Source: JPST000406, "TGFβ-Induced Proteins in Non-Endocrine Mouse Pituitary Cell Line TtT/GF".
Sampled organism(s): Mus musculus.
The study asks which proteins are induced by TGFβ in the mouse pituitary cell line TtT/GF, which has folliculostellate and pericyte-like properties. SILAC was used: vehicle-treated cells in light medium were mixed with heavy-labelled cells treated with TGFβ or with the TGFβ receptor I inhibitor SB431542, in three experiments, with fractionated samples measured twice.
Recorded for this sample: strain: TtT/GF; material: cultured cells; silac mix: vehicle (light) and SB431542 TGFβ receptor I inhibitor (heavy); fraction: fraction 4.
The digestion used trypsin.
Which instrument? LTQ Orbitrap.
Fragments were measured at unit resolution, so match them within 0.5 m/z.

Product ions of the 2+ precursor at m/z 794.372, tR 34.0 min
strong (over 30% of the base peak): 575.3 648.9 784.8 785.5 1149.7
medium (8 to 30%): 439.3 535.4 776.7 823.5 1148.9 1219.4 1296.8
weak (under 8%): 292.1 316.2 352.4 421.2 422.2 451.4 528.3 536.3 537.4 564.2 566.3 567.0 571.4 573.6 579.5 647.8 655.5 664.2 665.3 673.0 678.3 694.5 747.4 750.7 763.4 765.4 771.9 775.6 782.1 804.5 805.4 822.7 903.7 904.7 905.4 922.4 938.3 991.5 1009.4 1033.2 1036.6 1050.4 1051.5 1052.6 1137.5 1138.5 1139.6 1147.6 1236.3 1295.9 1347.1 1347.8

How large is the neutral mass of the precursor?
Subtract 1.00728 from the m/z and multiply the result by 2: 1586.729 Da.

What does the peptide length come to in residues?
It has 14 residues.

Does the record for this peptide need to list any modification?
Yes, list a heavy SILAC label on K14.

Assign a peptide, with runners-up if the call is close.
QYFPNDEDQVGAAK[Label:13C(6)], 0.99

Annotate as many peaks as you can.
  292.1 b2+
  352.4 y4+
  422.2 b3-NH3+
  439.3 b3+
  451.4 y5+
  536.3 b4+
  575.3 y11++
  579.5 y6+
  648.9 y12++
  694.5 y7+
  747.4 b6-H2O+
  765.4 b6+
  785.5 precursor-H2O++
  805.4 y8-H2O+
  823.5 y8+
  991.5 b8-H2O+
  1052.6 y10+
  1137.5 b9+
  1149.7 y11+
  1296.8 y12+